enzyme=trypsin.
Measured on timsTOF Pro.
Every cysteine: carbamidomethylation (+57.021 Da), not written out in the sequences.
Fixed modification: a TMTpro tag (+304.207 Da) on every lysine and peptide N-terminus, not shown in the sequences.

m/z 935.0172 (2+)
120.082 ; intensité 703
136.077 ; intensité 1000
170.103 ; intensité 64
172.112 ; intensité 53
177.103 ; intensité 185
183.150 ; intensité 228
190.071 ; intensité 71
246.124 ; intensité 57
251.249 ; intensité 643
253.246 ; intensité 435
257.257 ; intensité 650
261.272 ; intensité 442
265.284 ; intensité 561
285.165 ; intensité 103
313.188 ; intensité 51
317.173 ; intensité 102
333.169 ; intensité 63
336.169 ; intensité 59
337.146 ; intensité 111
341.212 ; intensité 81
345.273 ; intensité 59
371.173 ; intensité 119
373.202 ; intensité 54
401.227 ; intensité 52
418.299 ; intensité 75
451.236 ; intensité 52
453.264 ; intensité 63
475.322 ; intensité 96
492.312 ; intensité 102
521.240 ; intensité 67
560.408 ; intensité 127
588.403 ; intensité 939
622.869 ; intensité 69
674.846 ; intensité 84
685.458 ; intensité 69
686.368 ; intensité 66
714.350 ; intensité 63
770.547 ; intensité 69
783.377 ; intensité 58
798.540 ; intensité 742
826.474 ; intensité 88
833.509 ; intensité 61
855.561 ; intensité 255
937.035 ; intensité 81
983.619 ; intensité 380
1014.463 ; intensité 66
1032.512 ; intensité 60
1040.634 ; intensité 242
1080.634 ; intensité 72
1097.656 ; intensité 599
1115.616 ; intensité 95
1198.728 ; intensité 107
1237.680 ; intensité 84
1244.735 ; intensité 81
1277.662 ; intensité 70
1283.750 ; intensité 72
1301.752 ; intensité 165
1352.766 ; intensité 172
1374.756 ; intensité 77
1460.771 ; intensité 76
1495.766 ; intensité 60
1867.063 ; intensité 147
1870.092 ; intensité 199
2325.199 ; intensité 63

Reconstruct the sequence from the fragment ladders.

Taking the precursor at m/z 935.0172 with its charge of 2+, we get a neutral mass of 1868.020 Da.

b fragments, read from the N-terminus, starting with one proton (1.007):
b1 418.299: +417.292 = L/I with the terminal +304.21
b2 475.322: +57.023 = G
b3 588.403: +113.081 = L/I
b4 685.458: +97.055 = P
b5 798.540: +113.082 = L/I
b6 855.561: +57.021 = G
b7 983.619: +128.058 = Q
b8 1040.634: +57.015 = G
b9 1097.656: +57.022 = G
b10 1244.735: +147.079 = F
b11 1301.752: +57.017 = G
(MH+ - H2O) less the final b ion: 549.26 = residues not identified by this step

Combined: LGLPLGQGGFG[549.26 Da]. These steps give only the mass of each gap. Leu and Ile weigh the same, so both are written L.

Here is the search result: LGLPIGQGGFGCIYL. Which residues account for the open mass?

C[Carbamidomethyl]IYL accounts for the 549.26 gap (calc. 549.262).
The whole peptide comes to 1868.019 Da, against 1868.020 measured.

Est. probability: 0.99
Ions assigned:
120.082  immonium F
136.077  immonium Y
418.299  b1
475.322  b2
560.408  a3
588.403  b3
685.458  b4
770.547  a5
798.540  b5
855.561  b6
983.619  b7
1014.463  y9
1040.634  b8
1080.634  b9-17
1097.656  b9
1244.735  b10
1283.750  b11-18
1301.752  b11